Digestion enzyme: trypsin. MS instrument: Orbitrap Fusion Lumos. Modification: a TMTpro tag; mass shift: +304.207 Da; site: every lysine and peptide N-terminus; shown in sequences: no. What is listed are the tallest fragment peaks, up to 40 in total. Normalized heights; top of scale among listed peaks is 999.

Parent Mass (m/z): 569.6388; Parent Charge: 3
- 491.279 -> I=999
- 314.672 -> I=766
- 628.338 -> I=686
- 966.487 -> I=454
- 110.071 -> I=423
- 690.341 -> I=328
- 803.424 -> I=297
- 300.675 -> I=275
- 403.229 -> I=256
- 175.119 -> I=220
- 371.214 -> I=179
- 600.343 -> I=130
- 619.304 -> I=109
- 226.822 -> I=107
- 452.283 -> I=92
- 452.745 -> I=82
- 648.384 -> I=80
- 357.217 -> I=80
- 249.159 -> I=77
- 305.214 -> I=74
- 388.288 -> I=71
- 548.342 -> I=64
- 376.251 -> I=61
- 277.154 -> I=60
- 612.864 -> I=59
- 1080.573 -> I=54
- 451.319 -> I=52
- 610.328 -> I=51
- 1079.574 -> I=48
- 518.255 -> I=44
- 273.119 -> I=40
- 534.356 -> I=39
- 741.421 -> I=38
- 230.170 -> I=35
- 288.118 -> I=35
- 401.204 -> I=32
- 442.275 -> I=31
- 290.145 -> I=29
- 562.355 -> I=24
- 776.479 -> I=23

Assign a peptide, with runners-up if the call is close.
ADHIYLATDLDR (99%)

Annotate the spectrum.
175.119 = y1, 290.145 = y2, 403.229 = y3, 518.255 = y4, 619.304 = y5, 690.341 = y6, 803.424 = y7, 966.487 = y8, 1079.574 = y9, 376.251 = b1, 491.279 = b2, 628.338 = b3, 314.672 = b3^2, 741.421 = b4, 371.214 = b4^2, 452.745 = b5^2, 273.119 = y2-NH3, 610.328 = b3-H2O, 600.343 = a3, 249.159 = internal IY-CO, 277.154 = internal IY, 288.118 = internal ATD, 401.204 = internal LATD, 110.071 = imm H, 305.214 = whole tag, 1080.573 = y9 iso1

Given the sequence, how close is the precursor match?
The mass error is -0.8 ppm, as the calculated m/z is 569.6393.

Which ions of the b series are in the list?
b1, b2, b3, b4 and b5.